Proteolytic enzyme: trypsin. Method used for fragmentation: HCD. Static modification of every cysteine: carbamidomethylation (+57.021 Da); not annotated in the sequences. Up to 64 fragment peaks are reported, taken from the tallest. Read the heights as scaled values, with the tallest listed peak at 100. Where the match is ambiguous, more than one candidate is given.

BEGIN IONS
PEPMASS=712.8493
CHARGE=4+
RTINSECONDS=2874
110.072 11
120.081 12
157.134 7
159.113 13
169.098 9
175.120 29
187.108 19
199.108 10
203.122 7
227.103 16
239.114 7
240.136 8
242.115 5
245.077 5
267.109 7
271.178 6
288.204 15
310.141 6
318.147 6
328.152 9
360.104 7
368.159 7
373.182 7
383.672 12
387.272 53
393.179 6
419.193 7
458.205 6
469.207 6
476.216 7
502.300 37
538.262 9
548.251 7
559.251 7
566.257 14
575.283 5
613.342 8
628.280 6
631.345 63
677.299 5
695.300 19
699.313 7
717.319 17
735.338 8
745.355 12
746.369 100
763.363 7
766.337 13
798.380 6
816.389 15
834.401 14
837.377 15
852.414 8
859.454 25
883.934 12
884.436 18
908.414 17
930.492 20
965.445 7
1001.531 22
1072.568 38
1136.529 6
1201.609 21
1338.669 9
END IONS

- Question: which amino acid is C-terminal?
  Residue: arginine (R).

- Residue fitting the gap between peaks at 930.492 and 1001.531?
  Delta = 71.039; match: alanine (A) (residue mass 71.037).

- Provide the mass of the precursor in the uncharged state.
  2847.368 Da = 4 × (m/z − 1.00728).

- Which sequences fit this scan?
  #1 VSASFTSTAMVPETTHEAAAIDEDVLR, 0.99

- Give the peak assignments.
  110.072,immonium H
120.081,immonium F
159.113,a2
169.098,b2-H2O
175.120,y1
187.108,b2
199.108,PE-CO internal
227.103,PE internal
239.114,TH internal
240.136,b3-H2O
245.077,DE internal
267.109,HE internal
271.178,y2-NH3
288.204,y2
310.141,PET-H2O internal
328.152,PET internal
360.104,DED internal
368.159,THE internal
387.272,y3
393.179,SASF internal
469.207,ETTH internal
502.300,y4
566.257,PETTH internal
575.283,b6-H2O
631.345,y5
695.300,PETTHE internal
746.369,y6
763.363,b8-H2O
834.401,b9-H2O
852.414,b9
859.454,y7
883.934,y16^2+
884.436,y16^2+ iso1
930.492,y8
965.445,b10-H2O
1001.531,y9
1072.568,y10
1201.609,y11
1338.669,y12

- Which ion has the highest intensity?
  m/z 746.369 is due to y6, that is, the last 6 residues (DEDVLR), charge 1+.

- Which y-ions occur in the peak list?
  y1, y2, y3, y4, y5, y6, y7, y8, y9, y10, y11, y12 and y16.